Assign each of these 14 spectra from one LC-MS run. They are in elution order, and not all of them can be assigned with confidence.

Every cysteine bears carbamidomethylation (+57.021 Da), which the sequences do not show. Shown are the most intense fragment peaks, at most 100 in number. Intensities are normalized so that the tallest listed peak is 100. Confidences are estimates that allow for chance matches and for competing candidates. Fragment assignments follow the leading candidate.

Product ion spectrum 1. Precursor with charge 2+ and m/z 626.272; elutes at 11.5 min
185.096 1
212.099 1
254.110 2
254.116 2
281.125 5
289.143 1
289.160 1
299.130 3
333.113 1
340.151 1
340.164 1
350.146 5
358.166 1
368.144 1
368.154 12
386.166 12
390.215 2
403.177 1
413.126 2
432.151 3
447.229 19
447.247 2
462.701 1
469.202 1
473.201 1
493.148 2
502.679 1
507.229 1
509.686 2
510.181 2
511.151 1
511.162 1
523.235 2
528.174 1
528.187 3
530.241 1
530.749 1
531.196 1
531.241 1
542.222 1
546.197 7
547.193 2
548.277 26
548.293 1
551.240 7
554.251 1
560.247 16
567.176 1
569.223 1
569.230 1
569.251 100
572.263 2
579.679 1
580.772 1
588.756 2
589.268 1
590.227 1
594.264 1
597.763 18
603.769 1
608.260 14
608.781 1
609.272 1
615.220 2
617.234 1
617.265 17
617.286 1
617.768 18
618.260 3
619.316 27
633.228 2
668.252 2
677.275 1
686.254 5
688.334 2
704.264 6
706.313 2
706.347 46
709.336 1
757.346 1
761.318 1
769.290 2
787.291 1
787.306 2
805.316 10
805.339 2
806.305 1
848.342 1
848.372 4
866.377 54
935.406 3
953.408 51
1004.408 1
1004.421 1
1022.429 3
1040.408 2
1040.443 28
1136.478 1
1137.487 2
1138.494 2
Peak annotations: 289.160 is y2 +NR | 447.229 is y4 +GT | 548.277 is y5 +T | 619.316 is y6 +A | 706.347 is y7 +S | 866.377 is y8 +C | 953.408 is y9 +S | 1040.443 is y10 +S | 1137.487 is y11 +P | 569.251 is y11^2 | 597.763 is y12^2 +G | 299.130 is b4 | 386.166 is b5 +S | 546.197 is b6 +C | 633.228 is b7 +S | 704.264 is b8 +A | 805.316 is b9 +T | 688.334 is y7-H2O | 848.372 is y8-H2O | 935.406 is y9-H2O | 1022.429 is y10-H2O | 560.247 is y11-H2O^2 | 588.756 is y12-H2O^2 | 281.125 is b4-H2O | 368.154 is b5-H2O | 528.187 is b6-H2O | 615.220 is b7-H2O | 686.254 is b8-H2O | 787.306 is b9-H2O | 617.265 is precursor-H2O^2 | 432.151 is internal PSSC | 590.227 is internal PSSCSA | 617.768 is precursor-H2O^2 iso1 | 1138.494 is y11 iso1
Ranking:
  GGPSSCSATGTNR (99%)
Explained intensity: 82%
Order not shown by the fragments: G10-T11, N12-R13

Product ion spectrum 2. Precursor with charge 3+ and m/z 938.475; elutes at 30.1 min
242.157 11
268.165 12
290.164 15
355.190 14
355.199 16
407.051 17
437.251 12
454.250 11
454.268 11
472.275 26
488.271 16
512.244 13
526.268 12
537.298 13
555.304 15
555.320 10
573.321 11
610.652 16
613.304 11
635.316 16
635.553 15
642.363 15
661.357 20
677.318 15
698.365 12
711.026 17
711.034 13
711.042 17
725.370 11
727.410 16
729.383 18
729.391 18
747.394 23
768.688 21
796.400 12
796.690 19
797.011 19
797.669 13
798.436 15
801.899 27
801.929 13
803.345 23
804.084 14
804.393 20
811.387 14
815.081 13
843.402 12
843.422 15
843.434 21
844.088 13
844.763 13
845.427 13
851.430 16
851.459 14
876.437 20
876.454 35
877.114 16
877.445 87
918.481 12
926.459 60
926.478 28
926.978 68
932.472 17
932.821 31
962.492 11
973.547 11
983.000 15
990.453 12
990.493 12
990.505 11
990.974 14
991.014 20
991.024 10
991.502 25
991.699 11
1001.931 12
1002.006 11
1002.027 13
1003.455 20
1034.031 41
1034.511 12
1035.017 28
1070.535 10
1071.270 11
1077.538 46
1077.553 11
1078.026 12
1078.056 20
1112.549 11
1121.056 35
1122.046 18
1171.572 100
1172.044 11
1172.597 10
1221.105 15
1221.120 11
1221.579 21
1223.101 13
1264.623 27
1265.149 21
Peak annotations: 973.547 is y9 | 926.478 is y17^2 | 990.505 is y18^2 +Q | 1034.031 is y19^2 +S | 1077.538 is y20^2 +S | 1121.056 is y21^2 +S | 1171.572 is y22^2 +T | 1221.105 is y23^2 +V | 1264.623 is y24^2 +S | 843.422 is y24^3 | 472.275 is b5 | 573.321 is b6 +T | 747.394 is b8 +SS | 962.492 is b10 +SQ | 1112.549 is b22^2 | 268.165 is b3-H2O | 355.199 is b4-H2O | 454.268 is b5-H2O | 555.320 is b6-H2O | 729.383 is b8-H2O | 932.472 is precursor-H2O^3 | 991.014 is y18^2 iso1
Ranking:
  SVVSVTSSSQPVTCNVAHPATNTKVDK (90%)
Explained intensity: 27%
Order not shown by the fragments: S1-V3, P11-H18, P19-N22, T23-K27

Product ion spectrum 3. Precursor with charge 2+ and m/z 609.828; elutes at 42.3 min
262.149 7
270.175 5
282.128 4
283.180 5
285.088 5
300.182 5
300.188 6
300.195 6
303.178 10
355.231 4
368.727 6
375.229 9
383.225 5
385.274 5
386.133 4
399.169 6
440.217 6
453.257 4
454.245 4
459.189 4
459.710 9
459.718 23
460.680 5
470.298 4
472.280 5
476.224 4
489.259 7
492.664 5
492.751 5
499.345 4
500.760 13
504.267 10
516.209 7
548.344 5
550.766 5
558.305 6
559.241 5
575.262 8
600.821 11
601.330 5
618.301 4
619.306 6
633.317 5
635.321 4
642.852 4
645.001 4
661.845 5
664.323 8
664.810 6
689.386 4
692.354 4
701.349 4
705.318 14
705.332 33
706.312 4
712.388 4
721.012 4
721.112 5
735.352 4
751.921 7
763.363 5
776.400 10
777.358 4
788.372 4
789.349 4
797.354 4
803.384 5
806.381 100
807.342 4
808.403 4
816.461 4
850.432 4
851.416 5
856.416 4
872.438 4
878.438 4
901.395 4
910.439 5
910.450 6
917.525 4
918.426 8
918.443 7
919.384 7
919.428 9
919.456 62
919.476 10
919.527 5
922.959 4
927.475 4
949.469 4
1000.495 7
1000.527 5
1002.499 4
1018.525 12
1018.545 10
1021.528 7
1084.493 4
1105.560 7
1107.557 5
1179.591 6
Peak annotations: 303.178 is y2 +QR | 489.259 is y3 +W | 618.301 is y4 +E | 705.332 is y5 +S | 806.381 is y6 +T | 919.456 is y7 +L | 1018.525 is y8 +V | 1105.560 is y9 +S | 300.195 is b3 +LSV | 788.372 is y6-H2O | 789.349 is y6-NH3 | 1000.527 is y8-H2O | 500.760 is y8-H2O^2 | 712.388 is b7-H2O | 600.821 is precursor-H2O^2
Ranking:
  LSVLTSEWQR (75%)

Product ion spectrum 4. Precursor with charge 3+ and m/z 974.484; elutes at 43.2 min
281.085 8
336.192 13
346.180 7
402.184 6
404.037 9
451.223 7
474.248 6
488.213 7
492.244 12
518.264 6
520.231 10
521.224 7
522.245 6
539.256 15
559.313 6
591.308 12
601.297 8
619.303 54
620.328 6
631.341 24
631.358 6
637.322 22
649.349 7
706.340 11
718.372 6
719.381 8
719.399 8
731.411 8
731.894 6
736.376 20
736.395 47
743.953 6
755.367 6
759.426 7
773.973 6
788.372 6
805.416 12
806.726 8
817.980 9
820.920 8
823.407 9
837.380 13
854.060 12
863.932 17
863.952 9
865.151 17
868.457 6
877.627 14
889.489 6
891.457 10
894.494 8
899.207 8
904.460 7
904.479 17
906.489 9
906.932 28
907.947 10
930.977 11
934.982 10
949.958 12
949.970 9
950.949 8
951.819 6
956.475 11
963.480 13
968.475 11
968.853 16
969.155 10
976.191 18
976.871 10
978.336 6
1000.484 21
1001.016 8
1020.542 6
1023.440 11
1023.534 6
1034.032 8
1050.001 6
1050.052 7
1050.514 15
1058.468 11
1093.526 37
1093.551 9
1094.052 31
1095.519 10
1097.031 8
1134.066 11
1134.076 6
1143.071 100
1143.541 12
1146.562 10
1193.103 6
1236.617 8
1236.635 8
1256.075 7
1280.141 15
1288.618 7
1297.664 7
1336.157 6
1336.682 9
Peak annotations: 631.341 is y6 | 755.367 is y14^2 | 949.958 is y18^2 | 1000.484 is y19^2 +T | 1050.001 is y20^2 +V | 1093.526 is y21^2 +S | 1143.071 is y22^2 +V | 1336.157 is y26^2 | 451.223 is b4 | 637.322 is b6 +SV | 736.395 is b7 +V | 823.407 is b8 +S | 1023.534 is b10 +VT | 518.264 is y10-NH3^2 | 1134.066 is y22-H2O^2 | 346.180 is b3-H2O | 520.231 is b5-H2O | 619.303 is b6-H2O | 718.372 is b7-H2O | 805.416 is b8-H2O | 904.479 is b9-H2O | 336.192 is a3 | 968.475 is precursor-H2O^3
Ranking:
  YSLSSVVSVTSSSQPVTCNVAHPATNTK (90%)
Explained intensity: 37%
Order not shown by the fragments: Y1-S2, L3-S4, S5-V6, S11-Q14, P15-H22, P23-K28

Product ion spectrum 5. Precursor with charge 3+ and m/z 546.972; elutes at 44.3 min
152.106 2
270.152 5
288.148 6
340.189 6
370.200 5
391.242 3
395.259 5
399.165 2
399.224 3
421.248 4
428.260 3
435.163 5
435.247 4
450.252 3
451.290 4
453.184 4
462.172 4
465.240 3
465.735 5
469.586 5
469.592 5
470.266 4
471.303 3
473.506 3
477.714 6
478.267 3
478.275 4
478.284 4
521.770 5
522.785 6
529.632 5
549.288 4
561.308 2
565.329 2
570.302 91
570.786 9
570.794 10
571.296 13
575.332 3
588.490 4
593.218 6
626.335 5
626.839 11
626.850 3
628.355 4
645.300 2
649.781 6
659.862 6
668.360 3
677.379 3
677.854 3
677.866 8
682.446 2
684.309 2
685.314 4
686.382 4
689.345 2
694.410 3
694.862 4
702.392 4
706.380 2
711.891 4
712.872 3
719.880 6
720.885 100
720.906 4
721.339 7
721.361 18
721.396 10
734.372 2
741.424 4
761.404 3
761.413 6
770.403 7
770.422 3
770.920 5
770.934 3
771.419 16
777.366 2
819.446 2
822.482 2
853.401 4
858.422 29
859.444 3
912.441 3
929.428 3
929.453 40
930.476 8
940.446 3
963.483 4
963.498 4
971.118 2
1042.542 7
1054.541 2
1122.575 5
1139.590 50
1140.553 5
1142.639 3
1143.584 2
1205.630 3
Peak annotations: no ion series assigned
Ranking: no peptide assigned

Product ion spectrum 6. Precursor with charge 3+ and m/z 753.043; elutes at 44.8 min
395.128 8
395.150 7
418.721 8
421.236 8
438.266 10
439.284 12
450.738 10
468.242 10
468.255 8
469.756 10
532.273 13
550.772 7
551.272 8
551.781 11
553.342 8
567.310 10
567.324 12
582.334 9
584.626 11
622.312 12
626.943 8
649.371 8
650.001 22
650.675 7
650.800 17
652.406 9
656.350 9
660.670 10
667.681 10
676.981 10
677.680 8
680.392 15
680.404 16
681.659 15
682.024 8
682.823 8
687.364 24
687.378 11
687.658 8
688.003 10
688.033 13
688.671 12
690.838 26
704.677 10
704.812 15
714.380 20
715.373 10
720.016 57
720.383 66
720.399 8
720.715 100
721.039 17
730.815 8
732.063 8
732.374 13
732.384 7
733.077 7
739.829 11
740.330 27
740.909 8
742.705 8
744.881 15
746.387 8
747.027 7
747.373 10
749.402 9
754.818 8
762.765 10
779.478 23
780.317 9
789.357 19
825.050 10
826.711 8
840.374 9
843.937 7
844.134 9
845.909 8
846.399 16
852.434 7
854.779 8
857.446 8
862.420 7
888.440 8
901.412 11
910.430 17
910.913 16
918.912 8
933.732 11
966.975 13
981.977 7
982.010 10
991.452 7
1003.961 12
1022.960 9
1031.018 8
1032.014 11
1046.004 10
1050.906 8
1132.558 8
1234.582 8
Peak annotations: 450.738 is y7^2 | 550.772 is y9^2 +AE | 739.829 is y12^2 +PNS[Phospho] | 789.357 is y13^2 +V | 845.909 is y14^2 +I | 910.430 is y15^2 +E | 966.975 is y16^2 +L | 720.016 is y18^3 +PQ | 438.266 is b4 | 567.310 is b5 +E | 680.392 is b6 +I | 779.478 is b7 +V | 690.838 is y12-H3PO4^2 | 730.815 is y12-H2O^2 | 901.412 is y15-H2O^2 | 982.010 is y17-H3PO4^2 | 981.977 is b17-NH3^2 | 720.383 is precursor-H3PO4^3 | 747.027 is precursor-H2O^3 | 747.373 is precursor-NH3^3 | 468.242 is internal PQLE | 551.272 is y9^2 iso1 | 720.715 is precursor-H3PO4^3 iso1
Ranking:
  VPQLEIVPNS[Phospho]AEERLHSMK (55%)
  VPQLEIVPNSAEERLHS[Phospho]MK (25%)
Localization is not certain.

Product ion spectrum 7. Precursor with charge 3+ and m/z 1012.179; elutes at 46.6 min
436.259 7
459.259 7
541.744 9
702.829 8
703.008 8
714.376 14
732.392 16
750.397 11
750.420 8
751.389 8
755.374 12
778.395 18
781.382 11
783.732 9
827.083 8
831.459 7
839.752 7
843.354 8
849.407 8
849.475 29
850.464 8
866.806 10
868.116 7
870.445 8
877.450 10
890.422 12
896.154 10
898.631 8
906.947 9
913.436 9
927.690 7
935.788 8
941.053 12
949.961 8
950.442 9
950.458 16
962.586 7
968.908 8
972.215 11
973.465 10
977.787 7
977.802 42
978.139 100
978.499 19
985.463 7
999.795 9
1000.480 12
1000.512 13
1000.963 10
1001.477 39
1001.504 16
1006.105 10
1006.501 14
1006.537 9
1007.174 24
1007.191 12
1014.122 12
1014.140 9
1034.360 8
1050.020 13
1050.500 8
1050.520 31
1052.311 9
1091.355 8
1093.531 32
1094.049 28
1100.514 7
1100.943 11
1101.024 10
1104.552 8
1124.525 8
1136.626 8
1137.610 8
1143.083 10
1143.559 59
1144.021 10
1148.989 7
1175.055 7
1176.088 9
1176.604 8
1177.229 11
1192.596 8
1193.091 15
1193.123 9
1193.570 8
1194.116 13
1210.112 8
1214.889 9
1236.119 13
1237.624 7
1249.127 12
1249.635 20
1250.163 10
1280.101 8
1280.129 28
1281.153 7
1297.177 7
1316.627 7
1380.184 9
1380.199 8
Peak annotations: 755.374 is y14^2 | 949.961 is y18^2 | 1000.480 is y19^2 +T | 1050.020 is y20^2 +V | 1093.531 is y21^2 +S | 1143.083 is y22^2 +V | 1192.596 is y23^2 +V | 1236.119 is y24^2 +S | 750.397 is b7 | 849.475 is b8 +V | 1136.626 is b11 +SVT | 459.259 is b4-H2O | 732.392 is b7-H2O | 831.459 is b8-H2O | 1006.501 is precursor-NH3^3 | 950.458 is y18^2 iso1 | 1050.520 is y20^2 iso1 | 1193.091 is y23^2 iso1
Ranking:
  LYSLSSVVSVTSSSQPVTCNVAHPATNTK (90%)
Explained intensity: 20%
Order not shown by the fragments: L1-S5, S12-Q15, P16-K29

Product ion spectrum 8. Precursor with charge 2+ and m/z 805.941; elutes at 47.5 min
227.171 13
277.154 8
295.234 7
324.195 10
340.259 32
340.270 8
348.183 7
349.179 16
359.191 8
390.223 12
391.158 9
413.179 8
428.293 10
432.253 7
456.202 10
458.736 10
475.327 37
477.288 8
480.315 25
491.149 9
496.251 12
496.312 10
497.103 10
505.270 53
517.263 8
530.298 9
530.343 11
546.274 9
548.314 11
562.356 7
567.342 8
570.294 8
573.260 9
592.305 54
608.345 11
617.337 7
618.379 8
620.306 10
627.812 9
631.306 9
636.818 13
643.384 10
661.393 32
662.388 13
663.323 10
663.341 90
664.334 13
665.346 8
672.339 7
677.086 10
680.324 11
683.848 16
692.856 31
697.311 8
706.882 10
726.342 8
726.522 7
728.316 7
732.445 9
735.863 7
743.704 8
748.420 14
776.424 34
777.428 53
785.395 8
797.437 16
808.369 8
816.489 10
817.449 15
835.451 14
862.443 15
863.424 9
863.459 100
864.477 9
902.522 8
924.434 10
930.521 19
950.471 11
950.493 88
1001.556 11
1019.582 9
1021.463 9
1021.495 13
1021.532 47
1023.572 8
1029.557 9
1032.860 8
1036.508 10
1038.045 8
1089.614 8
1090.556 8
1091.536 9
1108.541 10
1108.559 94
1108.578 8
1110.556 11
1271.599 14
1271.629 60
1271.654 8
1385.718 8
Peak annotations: 349.179 is y3 +SSR | 505.270 is y5 +GV | 592.305 is y6 +S | 663.341 is y7 +A | 776.424 is y8 +L | 863.459 is y9 +S | 950.493 is y10 +S | 1021.532 is y11 +A | 1108.559 is y12 +S | 1271.629 is y13 +Y | 692.856 is y14^2 +I | 227.171 is b2 +LL | 340.259 is b3 +I | 661.393 is b6 +YSA | 748.420 is b7 +S | 835.451 is b8 +S | 1019.582 is b10 +LA | 1090.556 is y12-H2O | 1091.536 is y12-NH3 | 546.274 is y12-NH3^2 | 627.812 is y13-NH3^2 | 683.848 is y14-H2O^2 | 643.384 is b6-H2O | 817.449 is b8-H2O | 930.521 is b9-H2O | 1001.556 is b10-H2O | 797.437 is precursor-NH3^2 | 277.154 is internal IY | 359.191 is internal ASSL
Ranking:
  LLIYSASSLASGVSSR (75%)

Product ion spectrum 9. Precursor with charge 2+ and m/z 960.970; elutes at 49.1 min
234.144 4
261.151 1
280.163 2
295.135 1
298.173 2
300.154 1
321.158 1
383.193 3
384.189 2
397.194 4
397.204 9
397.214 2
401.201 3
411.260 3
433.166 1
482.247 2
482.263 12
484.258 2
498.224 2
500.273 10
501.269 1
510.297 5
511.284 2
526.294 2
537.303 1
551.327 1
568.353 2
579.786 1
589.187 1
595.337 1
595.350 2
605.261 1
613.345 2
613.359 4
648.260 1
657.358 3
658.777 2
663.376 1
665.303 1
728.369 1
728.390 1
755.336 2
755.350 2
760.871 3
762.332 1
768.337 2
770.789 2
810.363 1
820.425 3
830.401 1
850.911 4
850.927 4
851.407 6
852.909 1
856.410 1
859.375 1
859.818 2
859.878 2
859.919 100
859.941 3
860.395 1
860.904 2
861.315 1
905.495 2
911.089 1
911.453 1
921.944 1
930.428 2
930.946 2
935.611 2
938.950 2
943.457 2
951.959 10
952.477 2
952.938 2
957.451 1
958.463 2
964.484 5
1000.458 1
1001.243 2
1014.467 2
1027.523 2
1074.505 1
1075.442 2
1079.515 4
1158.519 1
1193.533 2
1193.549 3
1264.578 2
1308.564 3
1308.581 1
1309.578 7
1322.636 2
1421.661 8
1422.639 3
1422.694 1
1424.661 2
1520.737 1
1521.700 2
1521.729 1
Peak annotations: 261.151 is y2 +NK | 537.303 is y4 +LY | 1193.549 is y10 | 1308.581 is y11 +D | 1421.661 is y12 +L | 1520.737 is y13 +V | 760.871 is y13^2 | 859.919 is y15^2 +PT | 300.154 is b3 +TTP | 401.201 is b4 +T | 500.273 is b5 +V | 613.359 is b6 +L | 728.390 is b7 +D | 930.428 is b9 +SD | 1074.505 is b11 +GS | 830.401 is y6-NH3 | 850.911 is y15-H2O^2 | 851.407 is y15-NH3^2 | 383.193 is b4-H2O | 482.263 is b5-H2O | 595.350 is b6-H2O | 951.959 is precursor-H2O^2 | 411.260 is internal PTVL | 1521.729 is y13 iso1
Ranking:
  TTPTVLDSDGSYFLYNK (75%)

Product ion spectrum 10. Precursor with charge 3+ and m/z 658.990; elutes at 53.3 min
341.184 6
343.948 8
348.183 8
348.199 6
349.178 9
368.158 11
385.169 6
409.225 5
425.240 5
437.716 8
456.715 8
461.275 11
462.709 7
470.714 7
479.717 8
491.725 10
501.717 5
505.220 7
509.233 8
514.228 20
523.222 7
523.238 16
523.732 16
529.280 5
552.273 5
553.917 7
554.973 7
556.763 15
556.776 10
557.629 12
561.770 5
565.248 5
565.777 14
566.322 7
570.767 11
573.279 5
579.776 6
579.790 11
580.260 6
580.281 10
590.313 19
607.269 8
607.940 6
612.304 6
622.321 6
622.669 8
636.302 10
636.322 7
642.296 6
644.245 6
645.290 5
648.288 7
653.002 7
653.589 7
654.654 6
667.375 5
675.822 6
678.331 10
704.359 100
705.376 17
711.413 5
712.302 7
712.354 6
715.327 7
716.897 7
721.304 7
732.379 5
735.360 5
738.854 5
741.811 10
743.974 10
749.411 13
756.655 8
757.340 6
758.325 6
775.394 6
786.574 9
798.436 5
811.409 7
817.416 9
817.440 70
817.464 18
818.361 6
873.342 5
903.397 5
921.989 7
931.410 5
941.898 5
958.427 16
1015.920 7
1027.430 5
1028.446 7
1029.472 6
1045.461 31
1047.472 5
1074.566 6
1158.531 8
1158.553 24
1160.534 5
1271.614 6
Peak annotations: 348.183 is y4 | 461.275 is y5 +I | 590.313 is y6 +E | 704.359 is y7 +N | 817.440 is y8 +L | 409.225 is y8^2 | 1074.566 is y11 +GSI | 712.354 is y14^2 +N[Deamidated]SF | 552.273 is b5 | 958.427 is b9 | 479.717 is b9^2 | 1045.461 is b10 +S | 523.238 is b10^2 | 1158.553 is b11 +I | 579.776 is b11^2 | 1271.614 is b12 +L | 636.322 is b12^2 | 573.279 is y6-NH3 | 529.280 is y11-NH3^2 | 470.714 is b9-H2O^2 | 1027.430 is b10-H2O | 1028.446 is b10-NH3 | 514.228 is b10-H2O^2 | 570.767 is b11-H2O^2 | 653.002 is precursor-H2O^3 | 368.158 is internal TEH
Ranking:
  ATEHLN[Deamidated]SFGSILNEIGSGK (85%)
Explained intensity: 43%
Order not shown by the fragments: A1-L5, N6-F8, G16-K19

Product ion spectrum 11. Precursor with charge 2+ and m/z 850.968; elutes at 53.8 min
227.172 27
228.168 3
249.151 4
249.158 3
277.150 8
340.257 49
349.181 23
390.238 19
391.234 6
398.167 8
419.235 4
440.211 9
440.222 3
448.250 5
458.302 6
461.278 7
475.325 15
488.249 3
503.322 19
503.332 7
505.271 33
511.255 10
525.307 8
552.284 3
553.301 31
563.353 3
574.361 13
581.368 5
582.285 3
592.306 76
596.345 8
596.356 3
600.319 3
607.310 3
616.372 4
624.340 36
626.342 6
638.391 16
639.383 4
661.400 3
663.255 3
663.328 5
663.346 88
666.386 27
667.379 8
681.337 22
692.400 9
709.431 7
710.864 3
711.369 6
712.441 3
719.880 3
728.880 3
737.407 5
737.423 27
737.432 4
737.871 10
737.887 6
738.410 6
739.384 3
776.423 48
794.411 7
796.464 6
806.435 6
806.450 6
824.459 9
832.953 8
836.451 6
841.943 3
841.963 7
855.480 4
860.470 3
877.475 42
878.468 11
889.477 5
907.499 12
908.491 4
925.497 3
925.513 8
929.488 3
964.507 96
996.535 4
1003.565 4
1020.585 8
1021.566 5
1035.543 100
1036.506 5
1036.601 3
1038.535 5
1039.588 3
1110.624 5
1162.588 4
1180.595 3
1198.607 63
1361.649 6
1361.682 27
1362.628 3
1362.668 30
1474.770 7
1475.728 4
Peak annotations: 349.181 is y3 +SSR | 448.250 is y4 +V | 505.271 is y5 +G | 592.306 is y6 +S | 663.346 is y7 +A | 776.423 is y8 +L | 877.475 is y9 +T | 964.507 is y10 +S | 1035.543 is y11 +A | 1198.607 is y12 +Y | 1361.682 is y13 +Y | 681.337 is y13^2 | 1474.770 is y14 +I | 737.887 is y14^2 | 794.411 is y15^2 +L | 227.172 is b2 +LL | 340.257 is b3 +I | 503.322 is b4 +Y | 666.386 is b5 +Y | 737.423 is b6 +A | 824.459 is b7 +S | 925.497 is b8 +T | 488.249 is y5-NH3 | 1180.595 is y12-H2O | 728.880 is y14-H2O^2 | 806.450 is b7-H2O | 907.499 is b8-H2O | 1020.585 is b9-H2O | 475.325 is a4 | 638.391 is a5 | 709.431 is a6 | 796.464 is a7 | 841.963 is precursor-H2O^2 | 390.238 is internal LIY | 511.255 is internal IYYA | 553.301 is internal LIYY
Ranking:
  LLIYYASTLASGVSSR (75%)

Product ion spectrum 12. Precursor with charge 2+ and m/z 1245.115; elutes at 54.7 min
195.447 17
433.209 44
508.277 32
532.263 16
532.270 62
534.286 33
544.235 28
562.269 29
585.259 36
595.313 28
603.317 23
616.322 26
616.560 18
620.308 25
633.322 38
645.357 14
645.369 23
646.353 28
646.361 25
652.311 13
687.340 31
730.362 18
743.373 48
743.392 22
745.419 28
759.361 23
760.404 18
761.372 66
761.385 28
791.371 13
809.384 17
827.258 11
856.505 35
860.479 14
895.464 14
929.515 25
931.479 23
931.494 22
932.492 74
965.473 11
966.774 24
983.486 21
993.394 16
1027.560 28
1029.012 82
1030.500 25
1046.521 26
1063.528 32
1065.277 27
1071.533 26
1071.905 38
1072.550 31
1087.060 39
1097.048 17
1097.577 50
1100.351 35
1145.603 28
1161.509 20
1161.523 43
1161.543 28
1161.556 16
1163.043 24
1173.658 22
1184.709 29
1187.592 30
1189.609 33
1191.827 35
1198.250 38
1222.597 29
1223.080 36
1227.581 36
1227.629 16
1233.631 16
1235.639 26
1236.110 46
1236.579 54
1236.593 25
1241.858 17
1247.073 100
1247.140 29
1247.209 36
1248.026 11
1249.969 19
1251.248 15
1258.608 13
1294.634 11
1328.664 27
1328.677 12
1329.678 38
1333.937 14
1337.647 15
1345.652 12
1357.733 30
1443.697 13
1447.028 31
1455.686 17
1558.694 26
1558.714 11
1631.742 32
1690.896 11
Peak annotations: 532.270 is y5 | 645.357 is y6 +L | 929.515 is y9 +ANV | 616.322 is y12^2 +SQS | 1328.677 is y13 +P | 1443.697 is y14 +D | 1558.714 is y15 +D | 965.473 is y18^2 +SLK[Carbamyl] | 760.404 is b7 | 931.494 is b8 +K[Carbamyl] | 1046.521 is b9 +D | 1161.556 is b10 +D | 1258.608 is b11 +P | 1345.652 is b12 +S | 1631.742 is b15 +QSA | 743.373 is b7-NH3 | 1455.686 is b13-H2O | 1063.528 is b20-H2O^2 | 1163.043 is b22-H2O^2 | 1236.110 is precursor-H2O^2 | 1236.593 is precursor-NH3^2
Ranking:
  NGFIQSLK[Carbamyl]DDPSQSANVLGEAQK (90%)
Explained intensity: 18%
Order not shown by the fragments: N1-Q5, S6-L7, Q13-S14, N16-V17, G19-K23

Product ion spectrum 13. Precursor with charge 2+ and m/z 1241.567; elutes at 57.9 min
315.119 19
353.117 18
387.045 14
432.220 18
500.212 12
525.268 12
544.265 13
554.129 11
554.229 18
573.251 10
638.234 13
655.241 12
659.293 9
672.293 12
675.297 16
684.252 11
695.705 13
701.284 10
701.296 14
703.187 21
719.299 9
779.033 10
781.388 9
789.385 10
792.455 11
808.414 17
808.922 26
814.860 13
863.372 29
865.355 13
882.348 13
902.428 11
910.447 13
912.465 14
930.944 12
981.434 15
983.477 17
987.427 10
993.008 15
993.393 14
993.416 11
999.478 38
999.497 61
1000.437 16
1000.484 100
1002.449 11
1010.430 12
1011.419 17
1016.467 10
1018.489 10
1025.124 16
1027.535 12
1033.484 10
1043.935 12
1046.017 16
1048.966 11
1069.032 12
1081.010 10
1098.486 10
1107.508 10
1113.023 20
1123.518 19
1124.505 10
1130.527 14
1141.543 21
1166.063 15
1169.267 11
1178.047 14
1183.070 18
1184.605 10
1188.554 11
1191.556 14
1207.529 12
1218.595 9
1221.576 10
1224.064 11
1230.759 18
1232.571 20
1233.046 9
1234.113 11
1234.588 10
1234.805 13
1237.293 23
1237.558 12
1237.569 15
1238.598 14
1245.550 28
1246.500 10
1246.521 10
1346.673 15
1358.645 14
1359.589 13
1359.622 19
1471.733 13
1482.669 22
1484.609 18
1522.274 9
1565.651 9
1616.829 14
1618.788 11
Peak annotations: 432.220 is y3 +EQR | 675.297 is y5 +NE | 902.428 is y7 +NL | 999.478 is y8 +P | 1130.527 is y9 +M | 1245.550 is y10 +N[Deamidated] | 1358.645 is y11 +L | 1471.733 is y12 +I | 1048.966 is y17^2 | 1113.023 is y18^2 +Q | 719.299 is b6 | 882.348 is b7 +Y | 1011.419 is b8 +E | 1124.505 is b9 +I | 1237.569 is b10 +L | 554.229 is b5-H2O | 701.284 is b6-H2O | 993.393 is b8-H2O | 1232.571 is precursor-H2O^2 | 1233.046 is precursor-NH3^2
Ranking:
  EQQN[Deamidated]AFYEILN[Deamidated]MPNLNEEQR (55%)
  EQ[Deamidated]QNAFYEILN[Deamidated]MPNLNEEQR (25%)
  EQQ[Deamidated]NAFYEILN[Deamidated]MPNLNEEQR (10%)
Localization is not certain.

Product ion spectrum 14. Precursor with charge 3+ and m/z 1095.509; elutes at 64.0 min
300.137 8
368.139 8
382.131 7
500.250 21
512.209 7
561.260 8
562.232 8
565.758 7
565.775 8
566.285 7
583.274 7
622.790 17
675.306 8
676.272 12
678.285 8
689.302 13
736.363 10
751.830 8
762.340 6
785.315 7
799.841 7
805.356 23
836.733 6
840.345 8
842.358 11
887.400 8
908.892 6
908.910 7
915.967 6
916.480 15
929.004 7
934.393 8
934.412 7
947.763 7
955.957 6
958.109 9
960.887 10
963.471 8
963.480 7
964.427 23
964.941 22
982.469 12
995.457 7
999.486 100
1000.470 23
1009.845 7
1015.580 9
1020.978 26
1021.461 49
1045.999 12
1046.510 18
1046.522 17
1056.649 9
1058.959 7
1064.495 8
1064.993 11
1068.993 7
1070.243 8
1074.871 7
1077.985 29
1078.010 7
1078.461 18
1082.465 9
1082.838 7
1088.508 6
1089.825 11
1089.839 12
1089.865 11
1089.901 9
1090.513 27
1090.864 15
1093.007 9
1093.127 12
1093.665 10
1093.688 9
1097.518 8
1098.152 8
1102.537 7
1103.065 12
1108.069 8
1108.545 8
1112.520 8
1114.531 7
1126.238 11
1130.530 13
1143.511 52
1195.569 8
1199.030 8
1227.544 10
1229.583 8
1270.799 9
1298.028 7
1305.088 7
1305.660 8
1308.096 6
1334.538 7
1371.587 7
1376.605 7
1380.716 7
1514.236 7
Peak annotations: 561.260 is y4 | 675.306 is y5 +N | 999.486 is y8 +PNL | 500.250 is y8^2 | 1130.530 is y9 +M | 565.775 is y9^2 | 622.790 is y10^2 +N | 562.232 is b5 | 805.356 is b7 +N[Deamidated]K | 934.393 is b8 +E | 964.427 is b16^2 | 1020.978 is b17^2 +L | 1077.985 is b18^2 +N | 1143.511 is b19^2 +M | 982.469 is y8-NH3 | 1112.520 is y9-H2O | 1227.544 is y10-NH3 | 1068.993 is b18-H2O^2 | 1089.825 is precursor-NH3^3
Ranking:
  ADNNFN[Deamidated]KEQQNAFYEILNMPNLNEEQR (30%)
  ADNN[Deamidated]FNKEQQNAFYEILNMPNLNEEQR (20%)
  ADN[Deamidated]NFNKEQQNAFYEILNMPNLNEEQR (20%)
  ADNNFNKEQQN[Deamidated]AFYEILNMPNLNEEQR (5%)
Localization is not certain.

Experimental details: This sample is of Candidatus Lokiarchaeum ossiferum origin. The sample: material: formaldehyde-crosslinked cell lysate; treatment: anti-Lokiactin antibody pull-down; extract: immunoprecipitation, on-bead digest. The peptides result from digestion with trypsin. Data acquired on timsTOF HT.